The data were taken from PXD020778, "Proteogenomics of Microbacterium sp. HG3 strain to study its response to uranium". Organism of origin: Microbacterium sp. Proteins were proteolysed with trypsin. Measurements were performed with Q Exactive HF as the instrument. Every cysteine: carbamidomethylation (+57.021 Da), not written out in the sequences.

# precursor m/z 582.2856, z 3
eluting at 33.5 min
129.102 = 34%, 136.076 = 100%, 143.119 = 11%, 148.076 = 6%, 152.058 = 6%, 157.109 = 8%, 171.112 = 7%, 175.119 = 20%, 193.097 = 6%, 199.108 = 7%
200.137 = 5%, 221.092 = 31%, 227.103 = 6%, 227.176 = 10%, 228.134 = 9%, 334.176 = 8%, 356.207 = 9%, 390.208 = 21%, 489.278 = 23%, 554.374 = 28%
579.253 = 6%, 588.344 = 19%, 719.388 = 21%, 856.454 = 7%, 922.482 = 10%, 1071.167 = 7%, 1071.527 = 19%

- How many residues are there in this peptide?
  Length: 16 residues.

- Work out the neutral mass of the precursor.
  Evaluating 3 × (m/z − 1.00728) gives 1743.835 Da.

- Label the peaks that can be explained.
  y1 +R 175.12, y3 +SQ 390.21, y4 +V 489.28, y5 +V 588.34, y6 +M 719.39, y7 +H 856.45, y10 +GTG 1071.53, b2 +YG 221.09, b3 +I 334.18, b11^2 579.25, y1-18 157.11, a2 193.10, internal GI-28 143.12, internal GI 171.11, internal PE-28 199.11, internal IN-28 200.14, internal PE 227.10, internal IN 228.13, Y immonium 136.08

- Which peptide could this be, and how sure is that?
  YGINPEGTGHMVVSQR, firm

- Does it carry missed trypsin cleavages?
  No missed cleavages.

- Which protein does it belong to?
  NAD-dependent succinate-semialdehyde dehydrogenase (NMQ05_14295, A0ACD4B3R4, Microbacterium maritypicum), residues 134 to 149.

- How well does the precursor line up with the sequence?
  The calculated value is m/z 582.2860, and the resulting error is -0.7 ppm.